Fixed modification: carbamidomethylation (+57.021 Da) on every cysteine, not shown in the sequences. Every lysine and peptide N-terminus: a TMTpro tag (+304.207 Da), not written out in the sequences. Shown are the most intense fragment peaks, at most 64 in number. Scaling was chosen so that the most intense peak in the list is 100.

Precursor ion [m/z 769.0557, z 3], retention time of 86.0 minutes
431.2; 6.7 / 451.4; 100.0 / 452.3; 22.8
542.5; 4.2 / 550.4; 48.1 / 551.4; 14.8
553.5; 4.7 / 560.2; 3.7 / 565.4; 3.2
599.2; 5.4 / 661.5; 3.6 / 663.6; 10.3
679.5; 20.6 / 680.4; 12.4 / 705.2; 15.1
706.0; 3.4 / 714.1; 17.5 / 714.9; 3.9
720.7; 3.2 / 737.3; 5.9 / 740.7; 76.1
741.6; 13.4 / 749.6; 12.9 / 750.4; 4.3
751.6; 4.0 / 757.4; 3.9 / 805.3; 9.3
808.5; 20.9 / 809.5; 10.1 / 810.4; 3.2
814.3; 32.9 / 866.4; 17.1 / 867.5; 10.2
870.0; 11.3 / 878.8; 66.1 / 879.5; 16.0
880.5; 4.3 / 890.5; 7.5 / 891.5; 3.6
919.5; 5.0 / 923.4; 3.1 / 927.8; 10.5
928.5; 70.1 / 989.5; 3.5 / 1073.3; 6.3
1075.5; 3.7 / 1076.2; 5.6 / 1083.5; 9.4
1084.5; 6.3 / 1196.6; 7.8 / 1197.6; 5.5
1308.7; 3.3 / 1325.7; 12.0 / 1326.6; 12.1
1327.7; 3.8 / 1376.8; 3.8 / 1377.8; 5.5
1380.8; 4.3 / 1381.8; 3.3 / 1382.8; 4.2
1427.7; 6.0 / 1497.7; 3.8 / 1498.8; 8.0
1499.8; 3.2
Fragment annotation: 451.4 [y1], 452.3 [y1+i], 542.5 [b7^2], 550.4 [y2], 551.4 [y2+i], 565.4 [b2], 661.5 [y3-18], 663.6 [b9^2], 679.5 [y3], 705.2 [b10-18^2], 714.1 [b10^2], 740.7 [b11-18^2], 749.6 [b11^2], 808.5 [y4], 809.5 [y4+i], 814.3 [b12^2], 866.4 [b5], 867.5 [b5+i], 878.8 [b13^2], 879.5 [y5], 880.5 [y5+i], 923.4 [b6], 927.8 [b14^2], 1083.5 [b7], 1084.5 [b7+i], 1196.6 [b8], 1197.6 [b8+i], 1325.7 [b9], 1326.6 [b9+i], 1382.8 [y9], 1497.7 [b11]
Peptide matches:
1. MEDSVGCLETAEEVK (99%)
Modified residues: only the fixed ones
Molecular formula: C84[13C]14H163N19[15N]4O35S2
Precursor error: -0.9 ppm
Cleavages seen: 11 of 14
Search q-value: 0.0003
Source protein: Myosin-9 (MYH9, P35579)
Protein positions: 1373-1387
Organism: Homo sapiens
Observed mass: 2304.145 Da

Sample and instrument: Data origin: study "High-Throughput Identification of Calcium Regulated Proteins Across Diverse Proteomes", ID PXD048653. This sample is of Homo sapiens origin. Conditions of this sample: strain: HEK293T; material: cell lysate, soluble fraction after heating; treatment: thermal gradient 42-62 °C (PISA); fraction: 3. Digestion of the proteins employed trypsin. Instrument used: Orbitrap Eclipse. Fragmentation used: CID. Fragment tolerance: 0.5 m/z.